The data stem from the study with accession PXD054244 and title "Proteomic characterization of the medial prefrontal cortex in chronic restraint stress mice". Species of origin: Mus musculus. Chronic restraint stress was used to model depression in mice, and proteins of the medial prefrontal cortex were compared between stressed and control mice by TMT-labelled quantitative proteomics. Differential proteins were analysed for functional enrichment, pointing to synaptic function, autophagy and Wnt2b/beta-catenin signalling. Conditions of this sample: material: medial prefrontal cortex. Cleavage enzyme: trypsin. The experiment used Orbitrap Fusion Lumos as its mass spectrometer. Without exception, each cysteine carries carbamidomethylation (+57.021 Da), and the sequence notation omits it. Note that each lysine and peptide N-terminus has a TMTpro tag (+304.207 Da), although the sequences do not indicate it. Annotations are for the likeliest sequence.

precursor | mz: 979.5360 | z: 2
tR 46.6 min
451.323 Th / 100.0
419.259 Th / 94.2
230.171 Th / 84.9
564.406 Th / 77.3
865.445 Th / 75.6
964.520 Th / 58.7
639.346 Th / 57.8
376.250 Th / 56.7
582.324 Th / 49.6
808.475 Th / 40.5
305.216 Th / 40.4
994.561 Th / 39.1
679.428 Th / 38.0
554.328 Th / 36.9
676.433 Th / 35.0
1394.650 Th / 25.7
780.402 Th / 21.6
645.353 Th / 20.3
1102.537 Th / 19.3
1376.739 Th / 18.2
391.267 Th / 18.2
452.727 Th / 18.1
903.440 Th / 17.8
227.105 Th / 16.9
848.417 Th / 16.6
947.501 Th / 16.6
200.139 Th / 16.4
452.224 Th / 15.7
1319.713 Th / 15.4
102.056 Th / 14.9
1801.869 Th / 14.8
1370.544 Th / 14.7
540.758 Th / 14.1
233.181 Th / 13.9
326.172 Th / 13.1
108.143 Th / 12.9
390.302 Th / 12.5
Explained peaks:
immonium E	102.056
PE internal	227.105
intact tag	305.216
PEV internal	326.172
a1	391.267
b1	419.259
y1	451.323
a2	554.328
y2	564.406
b2	582.324
b3	639.346
y3	679.428
y4	808.475
b5-17	848.417
b5	865.445
b6	964.520
y5	994.561
y8	1319.713
y9	1376.739
b9	1394.650
Rank 1: NYGPEVWEDIK
Probability: 99%
Other contenders: n/a
Modifications: only the fixed ones
Molecular formula: C78[13C]14H138N16[15N]4O26
Bond coverage: 9 of 10
From protein: Guanylate cyclase soluble subunit beta-1 (Gucy1b1, O54865)